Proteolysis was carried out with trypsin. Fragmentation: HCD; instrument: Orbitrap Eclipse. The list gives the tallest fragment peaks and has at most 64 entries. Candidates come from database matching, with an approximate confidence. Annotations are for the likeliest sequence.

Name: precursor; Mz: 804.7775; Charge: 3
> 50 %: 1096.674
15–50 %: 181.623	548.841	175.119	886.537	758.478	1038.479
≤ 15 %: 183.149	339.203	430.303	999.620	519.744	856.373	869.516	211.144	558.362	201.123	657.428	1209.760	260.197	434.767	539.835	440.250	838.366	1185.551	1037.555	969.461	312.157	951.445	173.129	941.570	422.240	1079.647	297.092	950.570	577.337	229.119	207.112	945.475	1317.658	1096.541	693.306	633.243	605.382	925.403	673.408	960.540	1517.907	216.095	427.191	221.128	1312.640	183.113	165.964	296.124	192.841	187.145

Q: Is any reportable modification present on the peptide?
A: No reportable modification.

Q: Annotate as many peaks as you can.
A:
1096.674: y10
548.841: y10++
886.537: y8
758.478: y7
1038.479: b9-H2O
183.149: internal-LP-CO
339.203: internal-PLQ
430.303: y4
999.620: y9
856.373: b7
869.516: y8-NH3
211.144: internal-LP
558.362: y5
201.123: b2
657.428: y6
1209.760: y11
260.197: y2
434.767: y8-H2O++
539.835: y10-H2O++
440.250: internal-PLQT
838.366: b7-H2O
1185.551: b10-H2O
969.461: b8
312.157: b3-H2O
951.445: b8-H2O
173.129: a2
1079.647: y10-NH3
693.306: b6
605.382: y11++
183.113: b2-H2O
187.145: y3++

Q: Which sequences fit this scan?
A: VTETFDYLSFLPLQTVQGLLK (almost certain)

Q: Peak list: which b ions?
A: b2, b6, b7 and b8.

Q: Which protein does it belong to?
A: Fanconi anemia group I protein isoform X1 (Fanci, A0A8C2MN62), residues 480 to 500.

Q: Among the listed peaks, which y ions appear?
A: y2, y3, y4, y5, y6, y7, y8, y9, y10 and y11.